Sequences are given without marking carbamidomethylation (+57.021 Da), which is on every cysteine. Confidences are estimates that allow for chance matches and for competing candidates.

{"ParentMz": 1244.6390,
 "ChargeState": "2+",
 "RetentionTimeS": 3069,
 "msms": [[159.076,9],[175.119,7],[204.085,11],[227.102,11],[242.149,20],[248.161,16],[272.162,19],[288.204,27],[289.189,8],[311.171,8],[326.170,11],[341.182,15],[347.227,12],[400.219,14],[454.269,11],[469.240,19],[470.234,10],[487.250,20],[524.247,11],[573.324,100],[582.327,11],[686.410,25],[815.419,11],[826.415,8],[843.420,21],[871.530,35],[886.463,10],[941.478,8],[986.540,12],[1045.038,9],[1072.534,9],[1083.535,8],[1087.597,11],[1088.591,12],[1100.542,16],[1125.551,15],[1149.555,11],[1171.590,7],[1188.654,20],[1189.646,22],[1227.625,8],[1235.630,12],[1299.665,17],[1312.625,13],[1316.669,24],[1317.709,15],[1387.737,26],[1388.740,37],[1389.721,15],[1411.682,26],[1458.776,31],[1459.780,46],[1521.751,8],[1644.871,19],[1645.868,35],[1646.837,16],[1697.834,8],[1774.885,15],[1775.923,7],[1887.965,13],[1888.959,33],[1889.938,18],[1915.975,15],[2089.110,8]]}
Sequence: SALQSINEWAAQ[+0.9840]TTDGKLPEVTK
How sure: tentative, 60%
Other possibilities: SALQSINEWAAQTTDGKLPEVTK picked at isotope +1 [speculative, 35%]
Either deamidation, or the instrument picked a heavier isotope.
Protein match: Serpin H1 (SERPINH1, Q2KJH6)
Residues: 168-190
Taxon: Bos taurus
Observed mass: 2487.263 Da
Explained peaks (top candidate): y_5+ 573.324 | y_14+ 1459.780 | y_13+ 1388.740 | y_8+ 871.530 | y_15+ 1645.868 | y_17+ 1888.959 | y_6+ 686.410 | b_8+ 843.420 | y_11+ 1188.654 | internal-LQ 242.149 | b_5+ 487.250 | b_3+ 272.162 | b_5-H2O+ 469.240 | y_12-H2O+ 1299.665 | y_2+ 248.161 | b_10+ 1100.542 | b_18+ 1915.975 | y_12+ 1317.709 | y_16+ 1774.885 | b_4+ 400.219 | parent-H2O++ 1235.630 | y_9+ 986.540 | y_10+ M+1 1088.591 | y_3+ 347.227 | internal-PEV 326.170 | y_10+ 1087.597 | b_6-H2O+ 582.327 | internal-PE 227.102 | y_19++ 1045.038 | b_2+ 159.076 | b_11+ 1171.590

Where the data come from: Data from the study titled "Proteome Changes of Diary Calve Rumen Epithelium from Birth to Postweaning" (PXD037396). Sample: Bos taurus. Experimental condition: strain: Holstein; material: rumen epithelium. Enzyme: trypsin. The instrument was Q Exactive HF, and the fragmentation method was HCD.